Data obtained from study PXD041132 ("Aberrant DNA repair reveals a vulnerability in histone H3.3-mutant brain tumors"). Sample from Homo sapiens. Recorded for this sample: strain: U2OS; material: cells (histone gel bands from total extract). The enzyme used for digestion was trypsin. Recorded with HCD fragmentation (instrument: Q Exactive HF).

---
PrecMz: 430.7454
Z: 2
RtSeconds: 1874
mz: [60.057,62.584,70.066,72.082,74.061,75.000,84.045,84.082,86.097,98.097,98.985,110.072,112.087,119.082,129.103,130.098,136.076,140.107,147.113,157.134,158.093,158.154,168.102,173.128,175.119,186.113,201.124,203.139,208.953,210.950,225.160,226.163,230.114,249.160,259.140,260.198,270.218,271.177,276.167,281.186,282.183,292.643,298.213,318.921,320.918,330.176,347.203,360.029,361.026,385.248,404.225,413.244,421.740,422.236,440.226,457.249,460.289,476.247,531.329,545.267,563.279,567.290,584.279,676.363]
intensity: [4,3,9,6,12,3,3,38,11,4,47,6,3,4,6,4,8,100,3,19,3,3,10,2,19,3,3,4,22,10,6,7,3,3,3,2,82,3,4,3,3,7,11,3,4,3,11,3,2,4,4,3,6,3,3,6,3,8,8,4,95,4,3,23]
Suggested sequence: K[+56.0262]LSEATR [fairly high, 85%]; alternatively [+56.0262]-KLSEATR [very low, 5%]
The site of the modification is ambiguous.
Modified residues: propionylation on K1
Precursor error: -0.1 ppm
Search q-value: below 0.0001
Protein match: COP9 signalosome complex subunit 1 (GPS1, Q13098)
Location: 97-103
Protein's organism: Homo sapiens
Precursor neutral mass: 859.476 Da
Interpreted peaks under the best match: 175.119 [y1], 276.167 [y2], 347.203 [y3], 476.247 [y4], 563.279 [y5], 676.363 [y6], 298.213 [b2], 385.248 [b3], 158.093 [y1-NH3], 259.140 [y2-NH3], 330.176 [y3-NH3], 230.114 [y4-NH3++], 545.267 [y5-H2O], 281.186 [b2-NH3], 157.134 [a1], 270.218 [a2], 421.740 [prec-H2O++], 422.236 [prec-NH3++], 173.128 [int LS-CO], 201.124 [int LS], 74.061 [imm T], 84.045 [imm E-H2O], 86.097 [imm L/I], 112.087 [imm R-NH3]